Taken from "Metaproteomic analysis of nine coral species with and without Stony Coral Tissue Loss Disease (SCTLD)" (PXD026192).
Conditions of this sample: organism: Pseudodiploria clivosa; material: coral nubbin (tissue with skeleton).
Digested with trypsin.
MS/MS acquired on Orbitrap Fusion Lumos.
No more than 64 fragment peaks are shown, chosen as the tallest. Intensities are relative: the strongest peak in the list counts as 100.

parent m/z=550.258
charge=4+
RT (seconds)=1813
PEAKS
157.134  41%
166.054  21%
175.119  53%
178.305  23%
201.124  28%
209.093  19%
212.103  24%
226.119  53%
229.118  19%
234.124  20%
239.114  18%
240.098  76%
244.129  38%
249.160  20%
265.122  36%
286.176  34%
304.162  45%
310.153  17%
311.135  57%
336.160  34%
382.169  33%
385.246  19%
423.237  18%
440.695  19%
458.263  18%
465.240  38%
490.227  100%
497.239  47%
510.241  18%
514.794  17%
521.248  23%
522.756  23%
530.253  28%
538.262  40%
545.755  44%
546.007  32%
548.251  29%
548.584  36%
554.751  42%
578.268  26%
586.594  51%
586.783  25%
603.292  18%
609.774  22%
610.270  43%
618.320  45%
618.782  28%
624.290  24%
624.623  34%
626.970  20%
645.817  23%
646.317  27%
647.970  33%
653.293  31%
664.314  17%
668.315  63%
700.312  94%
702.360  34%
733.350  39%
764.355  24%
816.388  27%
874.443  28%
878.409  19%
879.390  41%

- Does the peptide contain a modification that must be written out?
  Yes, the peptide bears oxidation on M12.

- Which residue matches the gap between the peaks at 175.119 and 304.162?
  Subtraction gives 129.043, which matches the residue mass of glutamate (E) (129.043).

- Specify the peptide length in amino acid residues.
  Residue count: 18.

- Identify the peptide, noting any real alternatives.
  QQALDDKYQDLM(+15.99)DKGEER - 99%

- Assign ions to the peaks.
  y1 = 175.119 | y2 = 304.162 | y4 = 490.227 | y5 = 618.320 | y6 = 733.350 | y7++ = 440.695 | y8++ = 497.239 | y9++ = 554.751 | y10++ = 618.782 | y11++ = 700.312 | y12++ = 764.355 | y13+++ = 548.251 | y14++ = 879.390 | y14+++ = 586.594 | y15+++ = 624.290 | y16+++ = 647.970 | y7-CH4SO = 816.388 | y8-CH4SO++ = 465.240 | y9-CH4SO++ = 522.756 | y10-CH4SO++ = 586.783 | y10-H2O++ = 609.774 | y10-NH3++ = 610.270 | y11-CH4SO++ = 668.315 | b2-H2O = 239.114 | b2-NH3 = 240.098 | b3-H2O = 310.153 | b3-NH3 = 311.135 | b4-H2O = 423.237 | b5-H2O = 538.262 | b6-H2O = 653.293 | internal LD-CO = 201.124 | internal LD = 229.118 | internal DK = 244.129 | y13+++ isotope = 548.584 | y15+++ isotope = 624.623

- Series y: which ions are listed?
  y1, y2, y4, y5, y6, y7, y8, y9, y10, y11, y12, y13, y14, y15 and y16.

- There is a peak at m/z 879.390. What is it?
  m/z 879.390: y14++, the last 14 residues (DDKYQDLMDKGEER), charge 2+.

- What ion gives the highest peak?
  The peak at m/z 490.227 belongs to y4, i.e. the last 4 residues (GEER), charge 1+.